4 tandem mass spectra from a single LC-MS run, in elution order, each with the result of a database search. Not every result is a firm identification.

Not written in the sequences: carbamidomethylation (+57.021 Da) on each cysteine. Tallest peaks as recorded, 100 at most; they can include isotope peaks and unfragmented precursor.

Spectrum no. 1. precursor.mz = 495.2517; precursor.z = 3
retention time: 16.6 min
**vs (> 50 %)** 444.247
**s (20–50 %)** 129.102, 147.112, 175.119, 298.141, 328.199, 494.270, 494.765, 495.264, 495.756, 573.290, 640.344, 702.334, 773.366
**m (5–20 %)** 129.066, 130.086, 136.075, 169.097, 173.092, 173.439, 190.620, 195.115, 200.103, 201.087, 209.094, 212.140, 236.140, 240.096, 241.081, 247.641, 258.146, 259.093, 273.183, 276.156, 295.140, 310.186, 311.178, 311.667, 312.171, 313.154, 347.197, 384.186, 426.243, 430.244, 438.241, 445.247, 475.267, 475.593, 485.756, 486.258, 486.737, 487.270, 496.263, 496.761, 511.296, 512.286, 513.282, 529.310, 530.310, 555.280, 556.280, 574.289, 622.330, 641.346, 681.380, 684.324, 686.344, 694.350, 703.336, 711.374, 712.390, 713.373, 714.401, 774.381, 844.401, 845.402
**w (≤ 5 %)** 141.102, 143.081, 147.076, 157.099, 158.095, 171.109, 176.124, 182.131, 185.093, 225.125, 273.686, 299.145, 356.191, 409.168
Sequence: KAQPSQAAEEPAEK, very strong
Annotation: 444.247: y(4), 129.102: y(1)-18, 328.199: b(3), 298.141: EPA internal, 640.344: b(6), 702.334: y(6), 773.366: y(7), 147.112: y(1), 573.290: y(5), 445.247: y(4) iso1, 201.087: AE internal, 512.286: b(5), 555.280: y(5)-18, 276.156: y(2), 169.097: PA internal, 694.350: b(7)-17, 711.374: b(7), 347.197: y(3), 258.146: y(2)-18, 844.401: y(8), 313.154: QPS internal, 311.178: b(3)-17, 310.186: b(3)-18, 130.086: y(1)-17, 247.641: b(5)-18^2, 486.737: y(9)^2, 703.336: y(6) iso1, 641.346: b(6) iso1, 574.289: y(5) iso1, 556.280: y(5)-18 iso1, 845.402: y(8) iso1, 173.092: AE-28 internal, 426.243: y(4)-18, 311.667: b(6)-18^2, 384.186: AQPS internal, 295.140: QPS-18 internal, 622.330: b(6)-18, 684.324: y(6)-18, 259.093: EE internal, 241.081: EE-18 internal, 312.171: b(6)-18^2 iso1, 200.103: AQ internal, 185.093: PS internal, 143.081: AA internal, 182.131: b(2)-18, 299.145: EPA internal iso1, 356.191: b(7)^2, 157.099: PS-28 internal, 141.102: PA-28 internal

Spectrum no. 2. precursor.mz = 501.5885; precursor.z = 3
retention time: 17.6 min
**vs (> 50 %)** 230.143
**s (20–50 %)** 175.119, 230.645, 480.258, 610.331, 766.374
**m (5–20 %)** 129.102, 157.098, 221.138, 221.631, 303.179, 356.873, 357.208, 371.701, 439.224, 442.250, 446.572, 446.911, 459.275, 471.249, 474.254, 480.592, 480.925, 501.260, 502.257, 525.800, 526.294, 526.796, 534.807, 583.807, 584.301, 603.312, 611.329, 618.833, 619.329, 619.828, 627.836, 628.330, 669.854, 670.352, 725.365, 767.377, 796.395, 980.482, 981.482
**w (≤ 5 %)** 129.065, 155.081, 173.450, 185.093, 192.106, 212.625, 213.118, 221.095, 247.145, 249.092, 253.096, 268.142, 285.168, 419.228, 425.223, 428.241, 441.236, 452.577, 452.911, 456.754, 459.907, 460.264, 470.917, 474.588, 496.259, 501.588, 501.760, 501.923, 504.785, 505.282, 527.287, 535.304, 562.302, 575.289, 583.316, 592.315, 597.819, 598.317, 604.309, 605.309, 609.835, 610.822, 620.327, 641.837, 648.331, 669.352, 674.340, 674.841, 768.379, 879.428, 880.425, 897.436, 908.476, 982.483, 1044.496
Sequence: M(ox)TADGRLPADQRR, very strong
Annotation: 230.143: y(3)^2, 175.119: y(1), 480.258: parent-64^3, 230.645: y(3)^2 iso1, 526.294: y(9)-17^2, 480.592: parent-64^3 iso1, 980.482: b(10)-64, 619.329: y(11)-17^2, 583.807: y(10)-17^2, 526.796: y(9)-17^2 iso1, 619.828: y(11)-17^2 iso1, 981.482: b(10)-64 iso1, 480.925: parent-64^3 iso2, 725.365: y(6)-17, 221.631: y(3)-17^2, 618.833: y(11)-18^2, 534.807: y(9)^2, 459.275: y(3), 669.854: y(12)-17^2, 627.836: y(11)^2, 670.352: y(12)-17^2 iso1, 442.250: y(3)-17, 525.800: y(9)-18^2, 371.701: y(6)^2, 502.257: parent^3 iso2, 452.911: y(12)^3 iso1, 620.327: y(11)-17^2 iso2, 535.304: y(9)^2 iso1, 501.588: parent^3, 185.093: b(2)-64, 452.577: y(12)^3, 592.315: y(10)^2, 249.092: b(2), 501.923: parent^3 iso1, 1044.496: b(10), 428.241: y(7)^2, 982.483: b(10)-64 iso2, 583.316: y(10)-18^2, 285.168: QR internal, 669.352: y(12)-18^2, 221.095: a(2)

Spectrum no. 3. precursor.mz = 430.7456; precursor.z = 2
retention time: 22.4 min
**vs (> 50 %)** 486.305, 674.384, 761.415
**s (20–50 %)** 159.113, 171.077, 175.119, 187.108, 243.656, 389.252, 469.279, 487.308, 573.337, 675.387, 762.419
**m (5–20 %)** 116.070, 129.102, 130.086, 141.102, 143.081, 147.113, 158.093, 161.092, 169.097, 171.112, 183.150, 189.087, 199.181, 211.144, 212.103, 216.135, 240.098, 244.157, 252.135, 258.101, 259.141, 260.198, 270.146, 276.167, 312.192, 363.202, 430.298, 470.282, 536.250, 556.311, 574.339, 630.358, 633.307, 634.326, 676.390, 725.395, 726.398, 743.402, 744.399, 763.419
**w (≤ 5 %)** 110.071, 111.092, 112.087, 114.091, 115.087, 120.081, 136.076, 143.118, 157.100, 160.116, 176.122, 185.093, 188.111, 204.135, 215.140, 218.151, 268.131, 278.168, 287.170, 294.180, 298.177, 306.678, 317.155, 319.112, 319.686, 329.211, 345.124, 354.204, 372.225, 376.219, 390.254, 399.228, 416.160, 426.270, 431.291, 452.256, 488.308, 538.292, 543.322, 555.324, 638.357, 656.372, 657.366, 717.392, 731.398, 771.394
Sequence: VSTSPLTR, very strong
Annotation: 486.305: y(4), 761.415: y(7), 674.384: y(6), 159.113: a(2), 573.337: y(5), 243.656: y(4)^2, 175.119: y(1), 762.419: y(7) iso1, 469.279: y(4)-17, 187.108: b(2), 675.387: y(6) iso1, 487.308: y(4) iso1, 389.252: y(3), 171.077: ST-18 internal, 259.141: y(2)-17, 276.167: y(2), 574.339: y(5) iso1, 183.150: PL-28 internal, 161.092: ST-28 internal, 211.144: PL internal, 244.157: y(4)^2 iso1, 169.097: b(2)-18, 312.192: PLT internal, 743.402: y(7)-18, 270.146: b(3)-18, 189.087: ST internal, 763.419: y(7) iso2, 470.282: y(4)-17 iso1, 556.311: y(5)-17, 158.093: y(1)-17, 744.399: y(7)-18 iso1, 676.390: y(6) iso2, 185.093: SP internal, 390.254: y(3) iso1, 298.177: SPL internal, 656.372: y(6)-18, 372.225: y(3)-17, 160.116: a(2) iso1, 555.324: y(5)-18, 278.168: y(5)-18^2, 294.180: PLT-18 internal, 176.122: y(1) iso1, 488.308: y(4) iso2, 215.140: LT internal, 188.111: b(2) iso1, 112.087: immonium R-17, 287.170: y(5)^2

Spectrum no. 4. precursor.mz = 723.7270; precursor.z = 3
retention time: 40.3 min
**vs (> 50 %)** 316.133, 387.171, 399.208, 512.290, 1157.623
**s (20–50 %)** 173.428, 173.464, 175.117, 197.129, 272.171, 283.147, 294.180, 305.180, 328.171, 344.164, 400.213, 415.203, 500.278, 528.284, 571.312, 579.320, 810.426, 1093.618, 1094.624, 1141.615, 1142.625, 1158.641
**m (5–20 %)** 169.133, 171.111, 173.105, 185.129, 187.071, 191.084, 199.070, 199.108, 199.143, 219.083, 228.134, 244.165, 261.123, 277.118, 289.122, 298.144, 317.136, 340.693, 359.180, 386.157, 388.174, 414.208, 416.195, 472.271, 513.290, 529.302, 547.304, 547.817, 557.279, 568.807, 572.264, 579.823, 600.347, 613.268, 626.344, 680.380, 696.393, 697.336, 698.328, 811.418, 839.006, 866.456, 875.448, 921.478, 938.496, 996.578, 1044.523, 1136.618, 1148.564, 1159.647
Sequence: unknown

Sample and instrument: This sample is of Mus musculus origin. The study tests whether a peripheral nerve crush injury triggers dystonia-like movement in mice carrying the DYT-TOR1A knock-in mutation, compared with wild-type mice. Cortex, striatum and cerebellum from injured and naive animals were profiled by proteomics as part of a multi-omic analysis. Tissue lysed in RIPA buffer, acetone precipitated, reduced and alkylated, separated by SDS-PAGE, each lane cut into 15 slices and digested in-gel with trypsin; nanoLC-MS/MS on Orbitrap Fusion, 30 min C18 gradient, HCD, data-dependent label-free acquisition. Experimental condition: material: cerebral cortex; treatment: naive (no nerve injury); fraction: 5. The peptides result from digestion with trypsin. Spectra were recorded on Orbitrap Fusion using HCD fragmentation.